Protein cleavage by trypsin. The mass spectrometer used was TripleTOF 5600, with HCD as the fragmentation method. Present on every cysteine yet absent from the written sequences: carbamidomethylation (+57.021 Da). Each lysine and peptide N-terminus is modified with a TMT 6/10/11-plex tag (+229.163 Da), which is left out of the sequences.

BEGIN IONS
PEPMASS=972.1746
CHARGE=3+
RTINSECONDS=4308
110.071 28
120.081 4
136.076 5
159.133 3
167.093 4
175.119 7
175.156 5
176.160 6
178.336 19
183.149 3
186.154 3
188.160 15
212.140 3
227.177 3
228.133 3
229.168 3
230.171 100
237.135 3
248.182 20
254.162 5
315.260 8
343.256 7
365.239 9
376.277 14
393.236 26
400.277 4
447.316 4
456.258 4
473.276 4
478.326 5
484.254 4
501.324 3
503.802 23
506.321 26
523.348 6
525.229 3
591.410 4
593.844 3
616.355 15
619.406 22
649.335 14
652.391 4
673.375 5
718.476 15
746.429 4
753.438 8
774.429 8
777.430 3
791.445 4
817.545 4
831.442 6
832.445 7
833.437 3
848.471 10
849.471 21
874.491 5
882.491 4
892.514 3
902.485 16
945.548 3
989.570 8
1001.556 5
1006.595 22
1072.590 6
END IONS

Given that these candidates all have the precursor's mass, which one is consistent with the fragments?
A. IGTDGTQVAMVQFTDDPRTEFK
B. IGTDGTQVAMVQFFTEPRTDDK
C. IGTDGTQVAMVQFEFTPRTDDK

A

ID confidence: 0.99
Assignments:
376.277 y1
523.348 y2
652.391 y3
753.438 y4
1006.595 y6
503.802 y6^2
343.256 b1
400.277 b2
501.324 b3
616.355 b4
673.375 b5
774.429 b6
902.485 b7
1001.556 b8
1072.590 b9
506.321 y2-NH3
892.514 y5-NH3
989.570 y6-NH3
315.260 a1
746.429 a6
874.491 a7
484.254 int. PRTE
120.081 imm(F)
230.171 intact tag